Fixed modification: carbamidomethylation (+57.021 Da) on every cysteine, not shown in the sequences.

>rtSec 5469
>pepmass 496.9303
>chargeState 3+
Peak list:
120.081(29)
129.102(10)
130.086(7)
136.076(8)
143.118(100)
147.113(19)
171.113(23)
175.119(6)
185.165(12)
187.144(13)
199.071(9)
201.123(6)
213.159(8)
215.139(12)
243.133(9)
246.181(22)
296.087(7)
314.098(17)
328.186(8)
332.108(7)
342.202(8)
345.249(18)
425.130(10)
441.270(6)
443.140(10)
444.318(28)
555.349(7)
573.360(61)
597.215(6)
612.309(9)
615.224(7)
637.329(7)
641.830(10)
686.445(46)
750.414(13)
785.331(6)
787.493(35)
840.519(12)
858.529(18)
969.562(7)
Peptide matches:
  GIEDSEATLEVVVK: 0.99
Modified residues: none | Formula: C64H109N15O25 | Cleavages seen: 9 of 13 | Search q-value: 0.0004 | From protein: Aggrecan core protein (ACAN, P16112) | Protein positions: 138-151 | Protein's organism: Homo sapiens | Observed mass: 1487.769 Da | Peptide ends: one end was not made by the enzyme
Peaks accounted for:
143.118: a2
573.360: y5
686.445: y6
787.493: y7
444.318: y4
171.113: b2
246.181: y2
147.113: y1
345.249: y3
858.529: y8
314.098: int. EDS-H2O
187.144: int. TL-CO
840.519: y8-H2O
215.139: int. TL
129.102: y1-H2O
243.133: int. IE
328.186: int. EVV
342.202: int. LEV
555.349: y5-H2O
130.086: y1-NH3
969.562: y9-H2O
332.108: int. EDS
785.331: b8-H2O
441.270: int. LEVV

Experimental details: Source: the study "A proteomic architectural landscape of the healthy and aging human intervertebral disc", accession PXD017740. Organism: Homo sapiens. The sample: material: intervertebral disc; extract: 4M guanidine hydrochloride extract, tryptic peptides; fraction: high pH reversed-phase fraction 2. Enzyme: trypsin. The fragmentation method was HCD, and the measurements were made on Orbitrap Fusion Lumos.